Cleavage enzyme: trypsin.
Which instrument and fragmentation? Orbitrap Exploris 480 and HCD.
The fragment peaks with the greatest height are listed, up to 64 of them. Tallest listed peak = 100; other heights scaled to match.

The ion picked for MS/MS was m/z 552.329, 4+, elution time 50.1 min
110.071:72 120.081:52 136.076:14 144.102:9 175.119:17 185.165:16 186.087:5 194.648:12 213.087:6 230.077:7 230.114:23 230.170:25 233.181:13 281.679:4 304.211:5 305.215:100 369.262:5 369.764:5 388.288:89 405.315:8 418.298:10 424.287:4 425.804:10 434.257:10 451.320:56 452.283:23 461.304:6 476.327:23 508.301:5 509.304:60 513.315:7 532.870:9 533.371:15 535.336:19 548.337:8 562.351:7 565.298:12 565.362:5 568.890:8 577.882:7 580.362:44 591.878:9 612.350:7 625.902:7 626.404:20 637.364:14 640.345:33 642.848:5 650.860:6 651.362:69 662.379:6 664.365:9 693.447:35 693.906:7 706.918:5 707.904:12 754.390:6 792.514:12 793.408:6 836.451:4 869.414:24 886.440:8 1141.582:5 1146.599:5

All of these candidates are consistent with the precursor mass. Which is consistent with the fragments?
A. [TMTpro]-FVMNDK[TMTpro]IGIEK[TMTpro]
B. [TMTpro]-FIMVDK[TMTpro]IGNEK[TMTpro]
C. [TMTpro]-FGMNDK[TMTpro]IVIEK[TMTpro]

Selected: C, [TMTpro]-FGMNDK[TMTpro]IVIEK[TMTpro]. Matching b and y ions: 4 for A, 4 for B and 11 for C.

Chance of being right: 99%
Fragment matches: tag ion at 305.215; b6++ at 651.362; b2+ at 509.304; y1+ at 451.320; imm F at 120.081; y2+ at 580.362; y3+ at 693.447; b3+ at 640.345; b5+ at 869.414; b1+ at 452.283; b7++ at 707.904; y4+ at 792.514; y2-H2O+ at 562.351; a3+ at 612.350; internal NDK[TMTpro] at 662.379; b4+ at 754.390; b6-NH3++ at 642.848; y2-H2O++ at 281.679; a1+ at 424.287